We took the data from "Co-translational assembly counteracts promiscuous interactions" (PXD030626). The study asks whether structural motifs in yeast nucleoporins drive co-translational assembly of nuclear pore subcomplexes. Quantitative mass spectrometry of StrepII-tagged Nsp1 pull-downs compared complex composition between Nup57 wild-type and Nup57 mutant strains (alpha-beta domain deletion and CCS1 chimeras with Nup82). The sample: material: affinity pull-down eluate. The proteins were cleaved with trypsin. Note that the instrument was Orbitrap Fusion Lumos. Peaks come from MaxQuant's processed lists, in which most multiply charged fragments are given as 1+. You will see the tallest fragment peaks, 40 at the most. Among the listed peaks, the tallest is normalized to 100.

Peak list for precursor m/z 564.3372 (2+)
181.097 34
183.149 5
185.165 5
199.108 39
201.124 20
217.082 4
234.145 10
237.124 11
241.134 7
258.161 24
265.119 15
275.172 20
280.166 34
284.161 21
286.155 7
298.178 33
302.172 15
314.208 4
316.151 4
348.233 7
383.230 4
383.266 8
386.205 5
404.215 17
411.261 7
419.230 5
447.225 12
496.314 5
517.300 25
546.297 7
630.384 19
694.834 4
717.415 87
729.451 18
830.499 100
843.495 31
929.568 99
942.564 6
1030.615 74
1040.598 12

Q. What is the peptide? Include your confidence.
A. PTVISIIEGAK 99%

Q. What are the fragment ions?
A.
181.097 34 b2-H2O+
183.149 5 none
185.165 5 none
199.108 39 b2+
201.124 20 y2-NH3+
217.082 4 none
234.145 10 none
237.124 11 none
241.134 7 none
258.161 24 none
265.119 15 none
275.172 20 y3+
280.166 34 b3-H2O+
284.161 21 none
286.155 7 none
298.178 33 b3+
302.172 15 none
314.208 4 int TVI
316.151 4 none
348.233 7 none
383.230 4 none
383.266 8 a4+
386.205 5 y4-H2O+
404.215 17 y4+
411.261 7 b4+
419.230 5 none
447.225 12 none
496.314 5 none
517.300 25 y5+
546.297 7 none
630.384 19 y6+
694.834 4 none
717.415 87 y7+
729.451 18 none
830.499 100 y8+
843.495 31 none
929.568 99 y9+
942.564 6 none
1030.615 74 y10+
1040.598 12 none

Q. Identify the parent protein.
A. Urea amidolyase (DUR1,2, P32528), residues 340 to 350.

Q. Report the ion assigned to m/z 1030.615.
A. m/z 1030.615 is identified as y10+, representing the last 10 residues (TVISIIEGAK), charge 1+.